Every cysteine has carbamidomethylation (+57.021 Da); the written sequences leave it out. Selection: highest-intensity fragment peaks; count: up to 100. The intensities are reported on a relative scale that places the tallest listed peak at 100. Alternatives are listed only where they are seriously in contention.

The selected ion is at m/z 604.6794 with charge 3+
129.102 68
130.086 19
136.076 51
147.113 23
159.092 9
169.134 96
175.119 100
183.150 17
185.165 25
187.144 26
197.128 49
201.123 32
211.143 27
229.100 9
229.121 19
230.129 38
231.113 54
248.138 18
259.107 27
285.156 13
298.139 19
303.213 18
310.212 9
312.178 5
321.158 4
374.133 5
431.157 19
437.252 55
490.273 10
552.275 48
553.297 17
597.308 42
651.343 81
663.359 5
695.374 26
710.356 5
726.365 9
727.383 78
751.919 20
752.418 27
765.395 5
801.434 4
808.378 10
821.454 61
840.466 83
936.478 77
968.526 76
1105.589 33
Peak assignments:
175.119 → y1
312.178 → y2
727.383 → y6
840.466 → y7
968.526 → y8
1105.589 → y9
553.297 → y9++
695.374 → y12++
751.919 → y13++
211.143 → b2
310.212 → b3
710.356 → y6-NH3
183.150 → a2
285.156 → int. IGN
752.418 → y13++ isotope
Interpretation: LPVIGNLHQLSLNTHR
Posterior probability: 99%
PTMs: none; Precursor mass error: -0.1 ppm; Cleavages seen: 9 of 15; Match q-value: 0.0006; Neutral mass: 1811.016 Da

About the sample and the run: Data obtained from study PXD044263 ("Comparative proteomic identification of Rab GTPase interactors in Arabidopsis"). The sample was obtained from Arabidopsis thaliana. Recorded for this sample: strain: Col-0; material: roots; treatment: naphthyl acetic acid; dose: 5 µM; time: 3 days after treatment (17 days growth); medium: 0.3x Murashige and Skoog, 1% sucrose, liquid; extract: anti-GFP co-immunoprecipitation of crosslinked microsomes. Peptides were generated by digestion with trypsin. Acquired on Q Exactive.